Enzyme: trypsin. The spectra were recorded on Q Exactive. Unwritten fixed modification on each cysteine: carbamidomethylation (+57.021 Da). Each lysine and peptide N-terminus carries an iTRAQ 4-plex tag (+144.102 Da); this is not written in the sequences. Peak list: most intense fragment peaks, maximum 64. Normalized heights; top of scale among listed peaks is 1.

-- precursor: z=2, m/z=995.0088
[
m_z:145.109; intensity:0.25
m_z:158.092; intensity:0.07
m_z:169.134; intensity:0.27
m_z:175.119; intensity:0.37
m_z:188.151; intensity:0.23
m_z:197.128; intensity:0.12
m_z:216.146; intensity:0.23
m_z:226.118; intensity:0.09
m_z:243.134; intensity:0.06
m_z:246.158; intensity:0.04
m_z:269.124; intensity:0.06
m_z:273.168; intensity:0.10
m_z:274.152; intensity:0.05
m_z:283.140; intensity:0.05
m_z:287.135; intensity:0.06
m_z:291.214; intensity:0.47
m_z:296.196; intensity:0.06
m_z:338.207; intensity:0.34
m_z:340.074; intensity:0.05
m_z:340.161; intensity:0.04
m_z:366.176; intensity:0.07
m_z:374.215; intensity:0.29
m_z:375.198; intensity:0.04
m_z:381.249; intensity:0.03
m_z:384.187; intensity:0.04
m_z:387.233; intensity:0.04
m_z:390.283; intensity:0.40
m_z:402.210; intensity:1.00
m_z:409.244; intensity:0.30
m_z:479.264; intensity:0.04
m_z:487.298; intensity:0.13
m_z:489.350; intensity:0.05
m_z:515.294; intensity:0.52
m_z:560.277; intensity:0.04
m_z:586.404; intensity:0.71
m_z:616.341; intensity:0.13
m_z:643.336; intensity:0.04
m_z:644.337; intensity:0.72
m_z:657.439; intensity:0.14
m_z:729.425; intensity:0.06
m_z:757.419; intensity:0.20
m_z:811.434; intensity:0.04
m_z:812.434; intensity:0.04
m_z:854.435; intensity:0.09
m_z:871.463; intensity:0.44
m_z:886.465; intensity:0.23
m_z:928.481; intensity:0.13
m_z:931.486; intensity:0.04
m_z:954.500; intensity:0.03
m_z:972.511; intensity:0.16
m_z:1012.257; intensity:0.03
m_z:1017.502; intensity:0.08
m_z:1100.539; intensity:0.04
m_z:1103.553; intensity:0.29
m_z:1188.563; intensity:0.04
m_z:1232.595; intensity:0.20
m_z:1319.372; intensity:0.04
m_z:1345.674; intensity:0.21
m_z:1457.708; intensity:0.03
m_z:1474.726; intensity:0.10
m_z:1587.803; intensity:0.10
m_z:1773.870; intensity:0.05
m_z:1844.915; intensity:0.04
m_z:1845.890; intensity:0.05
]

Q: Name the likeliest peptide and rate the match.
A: AGELELEMTPQGTLAER
Conf.: 99%

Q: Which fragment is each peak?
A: 145.109: tag ion, 158.092: y1-NH3, 175.119: y1, 188.151: a1, 216.146: b1, 226.118: int PQ, 243.134: int EL, 273.168: b2, 283.140: int PQG, 287.135: y2-NH3, 374.215: a3, 375.198: y3, 384.187: int TPQG, 402.210: b3, 487.298: a4, 515.294: b4, 616.341: a5, 644.337: b5, 729.425: a6, 757.419: b6, 854.435: y8-NH3, 871.463: y8, 886.465: b7, 954.500: y9-H2O, 972.511: y9, 1017.502: b8, 1100.539: b9-H2O, 1103.553: y10, 1232.595: y11, 1345.674: y12, 1474.726: y13, 1587.803: y14, 1773.870: y16

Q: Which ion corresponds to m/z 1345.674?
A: At m/z 1345.674: y12, corresponding to the last 12 residues (LEMTPQGTLAER), charge 1+.

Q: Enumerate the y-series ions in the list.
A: y1, y3, y8, y9, y10, y11, y12, y13, y14 and y16.

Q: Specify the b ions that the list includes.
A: b1, b2, b3, b4, b5, b6, b7 and b8.

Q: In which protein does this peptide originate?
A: Succinyl-CoA:3-ketoacid coenzyme A transferase 2A, mitochondrial (Oxct2a, Q9JJN4), residues 128 to 144; the same sequence is also encoded elsewhere (other genes: 1).